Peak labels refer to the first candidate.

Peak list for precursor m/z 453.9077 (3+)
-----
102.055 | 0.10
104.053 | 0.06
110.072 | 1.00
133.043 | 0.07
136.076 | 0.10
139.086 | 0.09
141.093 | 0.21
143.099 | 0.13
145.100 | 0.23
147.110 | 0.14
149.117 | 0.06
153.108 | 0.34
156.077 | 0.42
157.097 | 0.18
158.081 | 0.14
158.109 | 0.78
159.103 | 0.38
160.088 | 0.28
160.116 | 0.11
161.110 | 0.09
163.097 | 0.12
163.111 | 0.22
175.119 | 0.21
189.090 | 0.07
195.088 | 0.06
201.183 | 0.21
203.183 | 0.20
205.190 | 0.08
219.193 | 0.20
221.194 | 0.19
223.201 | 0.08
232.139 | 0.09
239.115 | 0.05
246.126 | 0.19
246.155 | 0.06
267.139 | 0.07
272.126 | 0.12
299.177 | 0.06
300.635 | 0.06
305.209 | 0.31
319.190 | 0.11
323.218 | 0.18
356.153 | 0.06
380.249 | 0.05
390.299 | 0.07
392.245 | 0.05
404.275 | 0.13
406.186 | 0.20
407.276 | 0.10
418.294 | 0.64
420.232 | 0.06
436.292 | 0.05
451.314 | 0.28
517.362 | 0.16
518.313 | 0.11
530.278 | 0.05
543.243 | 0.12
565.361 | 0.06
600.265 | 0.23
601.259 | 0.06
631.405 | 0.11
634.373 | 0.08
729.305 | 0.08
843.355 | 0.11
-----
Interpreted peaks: 175.119 (y1+ +R), 246.155 (y2+ +A), 406.186 (y3+ +C[Carbamidomethyl]), 543.243 (y4+ +H), 272.126 (y4++), 600.265 (y5+ +G), 300.635 (y5++), 729.305 (y6+ +E), 843.355 (y7+ +N), 418.294 (b1+ +[iTRAQ8plex]-L), 517.362 (b2+ +V), 631.405 (b3+ +N), 356.153 (y6-H2O++), 390.299 (a1+), 102.055 (Imm-E), 110.072 (Imm-H), 133.043 (Imm-C(cam)), 305.209 (whole tag)
Top hit: [iTRAQ8plex]-LVNEGHC[Carbamidomethyl]AR
How sure: 0.99
Chemical formula: C49[13C]7H94N19[15N]O17S
Calculated monoisotopic mass: 1358.7032 Da
Precursor error: -1.4 ppm
Explained intensity: 35%
Backbone bonds with an ion: 8 of 8
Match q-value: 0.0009
Taxon: Penaeus vannamei
Measured neutral mass: 1358.701 Da
Residues the ladder does not order: none

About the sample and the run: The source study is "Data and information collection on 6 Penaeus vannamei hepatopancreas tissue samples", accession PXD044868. In terms of species, the sample is from Penaeus vannamei. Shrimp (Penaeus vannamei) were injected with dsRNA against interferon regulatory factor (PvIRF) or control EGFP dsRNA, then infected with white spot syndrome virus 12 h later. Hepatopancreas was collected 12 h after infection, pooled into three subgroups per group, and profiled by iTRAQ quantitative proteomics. Recorded for this sample: material: hepatopancreas; treatment: white spot syndrome virus infection; time: 12 h post infection. The sample was digested using trypsin. Spectra were acquired on Q Exactive HF.